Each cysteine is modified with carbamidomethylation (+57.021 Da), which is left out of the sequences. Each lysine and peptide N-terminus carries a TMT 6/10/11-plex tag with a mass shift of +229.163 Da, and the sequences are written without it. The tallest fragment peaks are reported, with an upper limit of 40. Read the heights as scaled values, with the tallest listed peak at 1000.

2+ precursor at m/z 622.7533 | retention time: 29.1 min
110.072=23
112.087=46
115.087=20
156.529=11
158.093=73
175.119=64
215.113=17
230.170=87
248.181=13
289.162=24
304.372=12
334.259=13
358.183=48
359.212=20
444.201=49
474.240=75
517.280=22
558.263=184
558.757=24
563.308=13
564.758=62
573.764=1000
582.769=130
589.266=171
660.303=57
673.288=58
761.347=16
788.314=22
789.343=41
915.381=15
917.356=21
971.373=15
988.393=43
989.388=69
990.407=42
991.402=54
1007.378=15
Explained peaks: y(1) at 175.119, y(3) at 289.162, b(1) at 359.212, b(2) at 474.240, b(3) at 589.266, b(4) at 660.303, b(5) at 789.343, y(1)-17 at 158.093, y(2)-17 at 215.113, y(4)-98 at 358.183, y(6)-98 at 558.263, y(7)-98 at 673.288, y(8)-98 at 788.314, b(7)-98 at 915.381, a(5) at 761.347, precursor-98(2+) at 573.764, imm(R-17) at 112.087, cleaved tag at 230.170
Best match: EDDAES[Phospho]GGR - confident
Modified residues: phosphorylation on S6; Formula: C42[13C]4H75N13[15N]O24P; Explained intensity: 76%; From protein: Band 4.1-like protein 1 (Epb41l1, Q9Z2H5); Residues: 456-464; Species: Mus musculus; Precursor neutral mass: 1243.492 Da; Order not shown by the fragments: none

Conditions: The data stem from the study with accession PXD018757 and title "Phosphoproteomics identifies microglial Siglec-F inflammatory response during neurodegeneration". Species of origin: Mus musculus. Sample details: method: TMT labelled, phosphopeptide enrichment, LC-MS/MS. Digestion enzyme: trypsin. Fragmentation by HCD.